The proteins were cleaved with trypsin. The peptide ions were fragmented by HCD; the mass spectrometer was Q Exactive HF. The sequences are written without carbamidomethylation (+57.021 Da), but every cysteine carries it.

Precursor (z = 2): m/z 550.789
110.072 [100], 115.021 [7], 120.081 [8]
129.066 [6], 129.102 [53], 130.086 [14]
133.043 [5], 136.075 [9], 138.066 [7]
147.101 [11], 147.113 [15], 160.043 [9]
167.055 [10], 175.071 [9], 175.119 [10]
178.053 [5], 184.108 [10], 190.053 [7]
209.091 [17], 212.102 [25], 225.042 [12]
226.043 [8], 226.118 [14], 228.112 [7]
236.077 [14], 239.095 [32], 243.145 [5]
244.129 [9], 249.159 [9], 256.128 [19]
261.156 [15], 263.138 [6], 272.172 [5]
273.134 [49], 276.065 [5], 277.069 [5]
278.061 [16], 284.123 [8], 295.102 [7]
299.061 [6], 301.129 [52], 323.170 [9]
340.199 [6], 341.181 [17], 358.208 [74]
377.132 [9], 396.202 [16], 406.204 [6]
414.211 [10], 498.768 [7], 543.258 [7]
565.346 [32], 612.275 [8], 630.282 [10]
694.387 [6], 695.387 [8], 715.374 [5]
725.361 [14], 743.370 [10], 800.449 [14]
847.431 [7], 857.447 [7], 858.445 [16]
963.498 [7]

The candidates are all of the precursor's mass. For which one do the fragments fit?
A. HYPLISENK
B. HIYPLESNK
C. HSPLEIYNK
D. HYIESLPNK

(D)
Count the b and y ions that match: 5 for A, 4 for B, 3 for C and 9 for D.

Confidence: 99%
Explained peaks: 110.07 = imm H | 129.10 = y1-H2O | 130.09 = y1-NH3 | 136.08 = imm Y | 147.11 = y1 | 184.11 = int(PN-CO) | 212.10 = int(PN) | 244.13 = y2-NH3 | 261.16 = y2 | 273.13 = a2 | 301.13 = b2 | 340.20 = y3-H2O | 341.18 = y3-NH3 | 358.21 = y3 | 396.20 = b3-H2O | 414.21 = b3 | 543.26 = b4 | 612.28 = b5-H2O | 630.28 = b5 | 715.37 = a6 | 725.36 = b6-H2O | 743.37 = b6 | 800.45 = y7
Apparently also in the isolation window: NKYEPPVPR/2 at m/z 550.30, with 175.12 = y1 | 243.15 = b2 | 272.17 = y2 | 406.20 = b3 | 565.35 = y5 | 694.39 = y6 | 857.45 = y7